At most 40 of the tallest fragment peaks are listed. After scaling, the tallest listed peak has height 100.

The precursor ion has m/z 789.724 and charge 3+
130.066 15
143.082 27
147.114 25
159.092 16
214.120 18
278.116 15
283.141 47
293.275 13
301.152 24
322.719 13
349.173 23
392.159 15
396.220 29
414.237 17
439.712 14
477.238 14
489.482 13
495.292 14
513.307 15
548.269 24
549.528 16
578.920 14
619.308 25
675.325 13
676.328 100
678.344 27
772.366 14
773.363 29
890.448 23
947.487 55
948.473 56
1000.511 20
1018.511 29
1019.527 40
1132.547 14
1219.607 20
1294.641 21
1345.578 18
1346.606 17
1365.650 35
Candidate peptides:
1. AAASIVYNNVAGSMAGTLGAAQSDK, almost certain, 99%
Elemental formula: C99H163N29O36S
Calculated mass: 2366.1536 Da
Matched intensity: 56%
Backbone bonds with an ion: 13 of 24
Protein: probable leucine aminopeptidase 2 (lap2, Q2ULM2)
Peaks accounted for: {"143.08": "b2", "147.11": "y1", "214.12": "b3", "278.12": "internal YN", "283.14": "b4-H2O", "301.15": "b4", "349.17": "y3", "392.16": "internal YNN", "396.22": "b5-H2O", "414.24": "b5", "477.24": "y4", "495.29": "b6-H2O", "513.31": "b6", "548.27": "y5", "619.31": "y6", "676.33": "y7", "947.49": "y10", "1000.51": "y11-H2O", "1018.51": "y11", "1132.55": "y12-NH3"}

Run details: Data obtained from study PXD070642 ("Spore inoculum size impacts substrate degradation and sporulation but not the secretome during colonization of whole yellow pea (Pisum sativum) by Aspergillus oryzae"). The study covers Lathyrus oleraceus and Aspergillus oryzae RIB40. Recorded for this sample: material: aqueous extract of colonized pea; time: 7 days; medium: whole yellow pea (solid-state fermentation). The peptides come from proteins digested with trypsin. These spectra were measured on Orbitrap Exploris 480.